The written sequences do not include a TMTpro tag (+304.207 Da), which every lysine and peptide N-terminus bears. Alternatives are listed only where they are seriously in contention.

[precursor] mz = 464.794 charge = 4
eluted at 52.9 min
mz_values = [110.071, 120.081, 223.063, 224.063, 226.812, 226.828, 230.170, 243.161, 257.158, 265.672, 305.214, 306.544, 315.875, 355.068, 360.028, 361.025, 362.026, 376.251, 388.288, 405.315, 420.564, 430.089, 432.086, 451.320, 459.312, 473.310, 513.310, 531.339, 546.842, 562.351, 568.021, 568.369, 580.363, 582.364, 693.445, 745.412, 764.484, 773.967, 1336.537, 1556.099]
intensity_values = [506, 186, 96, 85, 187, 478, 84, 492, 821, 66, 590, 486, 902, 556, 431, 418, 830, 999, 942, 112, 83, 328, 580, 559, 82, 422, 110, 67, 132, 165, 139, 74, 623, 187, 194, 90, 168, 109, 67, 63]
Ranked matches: {"AHKFALEK": 0.99}
PTMs: only the fixed ones | Elemental formula: C68[13C]21H145N15[15N]6O20 | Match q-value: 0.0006 | Measured neutral mass: 1855.147 Da | Residues whose order the peaks leave open: none
Assigned peaks:
imm(H)	110.071
imm(F)	120.081
b2^2+	257.158
tag ion	305.214
b3^3+	315.875
b1	376.251
y1	451.320
b3^2+	473.310
b2	513.310
b4^2+	546.842
y2-H2O	562.351
y2	580.363
b5^2+	582.364
y3	693.445
y4	764.484

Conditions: The protein sample was treated with trypsin for digestion. Acquisition was done on Orbitrap Fusion Lumos.